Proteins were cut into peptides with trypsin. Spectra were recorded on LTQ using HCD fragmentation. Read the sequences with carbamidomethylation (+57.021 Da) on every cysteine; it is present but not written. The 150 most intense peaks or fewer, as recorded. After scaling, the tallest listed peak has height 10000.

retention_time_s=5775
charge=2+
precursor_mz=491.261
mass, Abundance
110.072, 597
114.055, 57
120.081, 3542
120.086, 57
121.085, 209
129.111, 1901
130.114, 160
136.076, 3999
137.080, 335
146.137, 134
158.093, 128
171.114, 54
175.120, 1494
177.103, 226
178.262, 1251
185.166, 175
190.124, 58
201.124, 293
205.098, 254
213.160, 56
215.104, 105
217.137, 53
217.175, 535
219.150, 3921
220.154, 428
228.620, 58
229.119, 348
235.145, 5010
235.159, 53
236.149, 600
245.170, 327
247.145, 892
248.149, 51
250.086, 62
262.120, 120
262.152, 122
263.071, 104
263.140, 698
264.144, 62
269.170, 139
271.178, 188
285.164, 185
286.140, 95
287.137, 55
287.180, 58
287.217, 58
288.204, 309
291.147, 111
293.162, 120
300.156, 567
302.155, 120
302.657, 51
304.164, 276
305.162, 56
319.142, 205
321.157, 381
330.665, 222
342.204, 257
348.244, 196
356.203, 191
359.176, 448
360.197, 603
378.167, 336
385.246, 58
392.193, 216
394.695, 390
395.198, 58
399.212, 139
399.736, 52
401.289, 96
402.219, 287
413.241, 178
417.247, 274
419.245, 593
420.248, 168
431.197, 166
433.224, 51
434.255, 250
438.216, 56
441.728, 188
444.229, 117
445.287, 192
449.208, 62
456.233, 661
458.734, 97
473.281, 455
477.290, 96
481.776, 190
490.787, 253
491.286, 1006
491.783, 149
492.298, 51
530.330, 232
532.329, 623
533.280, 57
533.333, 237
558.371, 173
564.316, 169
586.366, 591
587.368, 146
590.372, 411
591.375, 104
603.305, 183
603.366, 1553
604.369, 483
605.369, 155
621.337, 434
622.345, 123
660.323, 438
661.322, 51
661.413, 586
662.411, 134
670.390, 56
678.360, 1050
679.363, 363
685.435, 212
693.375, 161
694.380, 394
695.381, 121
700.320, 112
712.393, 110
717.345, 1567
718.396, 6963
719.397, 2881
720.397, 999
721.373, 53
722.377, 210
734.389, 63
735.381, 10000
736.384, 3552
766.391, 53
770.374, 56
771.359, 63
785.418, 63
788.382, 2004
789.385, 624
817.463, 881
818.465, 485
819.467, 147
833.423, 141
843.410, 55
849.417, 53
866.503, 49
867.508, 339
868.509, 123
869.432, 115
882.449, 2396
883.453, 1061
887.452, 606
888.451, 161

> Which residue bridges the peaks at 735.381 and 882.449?
The spacing of 147.068 matches phenylalanine (F), whose residue mass is 147.068.

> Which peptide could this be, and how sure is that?
VFGGGFIER
Posterior probability: 99%

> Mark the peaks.
y1 = 175.120, y3 = 417.247, y4 = 564.316, y5 = 621.337, y7 = 735.381, y8 = 882.449, y8²⁺ = 441.728, b2 = 247.145, b3 = 304.164, b7 = 678.360, y1-NH3 = 158.093, y2-NH3 = 287.137, a2 = 219.150, internal FGG = 262.120, internal FGGG = 319.142, imm(F) = 120.081, imm(F) isotope = 121.085, a2 isotope = 220.154, b2 isotope = 248.149, y5 isotope = 622.345, b7 isotope = 679.363, y7 isotope = 736.384, y8 isotope = 883.453
Probably mixed in: YVDAIMIR/2 at m/z 490.77, with b2 = 263.140, y2 = 288.204, b3 = 378.167, y3 = 419.245, y4 = 532.329, y5 = 603.366, y6 = 718.396, y7 = 817.463